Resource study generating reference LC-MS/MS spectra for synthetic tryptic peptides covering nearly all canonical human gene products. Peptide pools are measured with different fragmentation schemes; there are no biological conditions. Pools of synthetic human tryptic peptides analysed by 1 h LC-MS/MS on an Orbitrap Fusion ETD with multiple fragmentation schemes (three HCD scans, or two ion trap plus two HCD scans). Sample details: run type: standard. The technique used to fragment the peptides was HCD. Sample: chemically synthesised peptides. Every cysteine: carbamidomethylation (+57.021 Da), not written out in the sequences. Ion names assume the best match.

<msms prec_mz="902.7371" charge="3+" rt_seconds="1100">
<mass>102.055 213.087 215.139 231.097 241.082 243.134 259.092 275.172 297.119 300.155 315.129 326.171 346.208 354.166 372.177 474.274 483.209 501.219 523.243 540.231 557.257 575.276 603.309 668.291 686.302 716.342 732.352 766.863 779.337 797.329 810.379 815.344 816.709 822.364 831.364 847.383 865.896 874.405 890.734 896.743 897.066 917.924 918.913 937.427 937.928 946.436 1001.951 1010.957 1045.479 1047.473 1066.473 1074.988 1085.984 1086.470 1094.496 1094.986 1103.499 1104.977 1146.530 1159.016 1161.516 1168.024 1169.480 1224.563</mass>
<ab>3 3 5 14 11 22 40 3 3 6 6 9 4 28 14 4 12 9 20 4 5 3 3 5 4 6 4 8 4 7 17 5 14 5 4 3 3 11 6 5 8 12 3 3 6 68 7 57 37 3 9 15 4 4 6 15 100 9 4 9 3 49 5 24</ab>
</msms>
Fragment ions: {"275.17": "y2+ +QK", "346.21": "y3+ +A", "603.31": "y5+ +EQ", "732.35": "y6+ +E", "1045.48": "y9+ +PSE", "523.24": "y9++", "1146.53": "y10+ +T", "716.34": "y12++ +RE", "766.86": "y13++ +T", "810.38": "y14++ +S", "874.41": "y15++ +Q", "917.92": "y16++ +S", "946.44": "y17++ +G", "1010.96": "y18++ +E", "1074.99": "y19++ +Q", "1103.50": "y20++ +G", "1168.02": "y21++ +E", "1224.56": "y22++ +L", "816.71": "y22+++", "259.09": "b2+ +EE", "372.18": "b3+ +L", "501.22": "b4+ +E", "686.30": "b6+ +GQ", "815.34": "b7+ +E", "831.36": "b15++", "865.90": "y15-NH3++", "937.43": "y17-H2O++", "937.93": "y17-NH3++", "1001.95": "y18-H2O++", "1066.47": "y19-NH3++", "1094.50": "y20-H2O++", "1094.99": "y20-NH3++", "1159.02": "y21-H2O++", "241.08": "b2-H2O+", "354.17": "b3-H2O+", "483.21": "b4-H2O+", "540.23": "b5-H2O+", "668.29": "b6-H2O+", "797.33": "b7-H2O+", "822.36": "b15-H2O++", "102.06": "a1+", "231.10": "a2+", "896.74": "precursor-H2O+++", "897.07": "precursor-NH3+++", "215.14": "int EL-CO", "243.13": "int EL", "297.12": "int EGQ-H2O", "300.16": "int LEG", "315.13": "int EGQ"}
Putative peptide: EELEGQEGSQSTRETPSEEEQAQK
Estimated confidence: almost certain, 99%
Mods: none | Error: -0.2 ppm | Cleavages seen: 17 of 23 | Neutral mass: 2705.189 Da | Stretches of unproven order: R13-E14, P16-E18, E20-Q21, Q23-K24